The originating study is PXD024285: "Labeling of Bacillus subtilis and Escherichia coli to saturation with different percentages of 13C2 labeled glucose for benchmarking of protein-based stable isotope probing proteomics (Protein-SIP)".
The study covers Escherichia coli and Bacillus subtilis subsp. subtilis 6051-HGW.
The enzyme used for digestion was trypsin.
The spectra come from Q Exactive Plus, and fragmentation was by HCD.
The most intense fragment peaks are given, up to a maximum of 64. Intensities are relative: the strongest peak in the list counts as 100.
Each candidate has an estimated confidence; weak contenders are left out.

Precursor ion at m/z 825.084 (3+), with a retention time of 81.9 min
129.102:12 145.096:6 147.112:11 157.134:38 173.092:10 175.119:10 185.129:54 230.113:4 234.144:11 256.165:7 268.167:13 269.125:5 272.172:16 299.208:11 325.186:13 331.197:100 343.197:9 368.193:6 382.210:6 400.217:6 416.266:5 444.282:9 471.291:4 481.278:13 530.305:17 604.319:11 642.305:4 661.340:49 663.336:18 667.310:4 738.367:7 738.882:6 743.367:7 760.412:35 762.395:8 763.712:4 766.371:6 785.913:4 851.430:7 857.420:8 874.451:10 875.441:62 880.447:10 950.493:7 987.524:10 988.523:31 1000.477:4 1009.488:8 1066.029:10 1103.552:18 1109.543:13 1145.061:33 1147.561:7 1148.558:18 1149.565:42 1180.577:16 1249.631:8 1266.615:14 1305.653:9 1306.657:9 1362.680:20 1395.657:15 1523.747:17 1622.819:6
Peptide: LAASLEEHVKEYDIDVMNLQR (99%)
Formula: C107H173N29O36S; Intensity explained: 56%; Bond coverage: 18 of 20; Protein match: NADH dehydrogenase (ahpF, P42974); Protein positions: 265-285; Species: Bacillus subtilis
Marked peaks:
| m/z | ion |
|---|---|
| 875.441 | y7 |
| 185.129 | b2 |
| 661.340 | y5 |
| 157.134 | a2 |
| 760.412 | y6 |
| 1145.061 | y19(2+) |
| 988.523 | y8 |
| 1103.552 | y9 |
| 1523.747 | y12 |
| 530.305 | y4 |
| 1180.577 | y20(2+) |
| 1395.657 | y11 |
| 1266.615 | y10 |
| 325.186 | b4-H2O |
| 1109.543 | y18(2+) |
| 604.319 | b11(2+) |
| 1066.029 | y17(2+) |
| 880.447 | y14(2+) |
| 175.119 | y1 |
| 343.197 | b4 |
| 857.420 | b15(2+) |
| 1009.488 | y16(2+) |
| 256.165 | b3 |
| 950.493 | b9 |
| 851.430 | b8 |
| 743.367 | b13(2+) |
| 1622.819 | y13 |
| 416.266 | y3 |
| 230.113 | int. AAS |
| 1000.477 | y16-H2O(2+) |
| 763.712 | y19(3+) |